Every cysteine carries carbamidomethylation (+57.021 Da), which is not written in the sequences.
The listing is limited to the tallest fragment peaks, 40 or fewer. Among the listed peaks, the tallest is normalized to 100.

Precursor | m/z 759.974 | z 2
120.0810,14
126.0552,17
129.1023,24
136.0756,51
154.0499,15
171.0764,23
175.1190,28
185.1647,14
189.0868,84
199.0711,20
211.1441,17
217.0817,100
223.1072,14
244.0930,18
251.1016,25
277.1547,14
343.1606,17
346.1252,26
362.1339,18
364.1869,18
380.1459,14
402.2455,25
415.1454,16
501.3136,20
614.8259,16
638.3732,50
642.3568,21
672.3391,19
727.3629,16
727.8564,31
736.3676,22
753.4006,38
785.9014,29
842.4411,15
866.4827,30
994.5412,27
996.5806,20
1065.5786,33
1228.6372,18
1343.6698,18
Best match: AKPLILQLPIGEAR - 0.60
Peak assignments:
120.0810,14 "?"
126.0552,17 "?"
129.1023,24 "?"
136.0756,51 "?"
154.0499,15 "?"
171.0764,23 "?"
175.1190,28 "y(1)+"
185.1647,14 "?"
189.0868,84 "?"
199.0711,20 "?"
211.1441,17 "?"
217.0817,100 "?"
223.1072,14 "?"
244.0930,18 "?"
251.1016,25 "?"
277.1547,14 "?"
343.1606,17 "?"
346.1252,26 "?"
362.1339,18 "?"
364.1869,18 "?"
380.1459,14 "?"
402.2455,25 "?"
415.1454,16 "?"
501.3136,20 "?"
614.8259,16 "?"
638.3732,50 "?"
642.3568,21 "y(6)+"
672.3391,19 "?"
727.3629,16 "?"
727.8564,31 "?"
736.3676,22 "?"
753.4006,38 "?"
785.9014,29 "?"
842.4411,15 "?"
866.4827,30 "y(8)-NH3+"
994.5412,27 "?"
996.5806,20 "y(9)+"
1065.5786,33 "?"
1228.6372,18 "?"
1343.6698,18 "?"
Probably mixed in: SEESYLVQDYAQLDHVQVR, 3+, precursor 760.37. Ions: 217.0817 b(2)+, 346.1252 b(3)+, 402.2455 y(3)+, 501.3136 y(4)+, 638.3732 y(5)+, 753.4006 y(6)+, 994.5412 y(8)+, 1065.5786 y(9)+, 1228.6372 y(10)+, 1343.6698 y(11)+

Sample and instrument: Species sampled: Mus musculus. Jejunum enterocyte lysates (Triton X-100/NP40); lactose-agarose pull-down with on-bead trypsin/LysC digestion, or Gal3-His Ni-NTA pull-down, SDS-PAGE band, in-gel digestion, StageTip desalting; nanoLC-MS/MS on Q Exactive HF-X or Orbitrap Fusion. The proteins underwent trypsin digestion. Fragmentation type: HCD.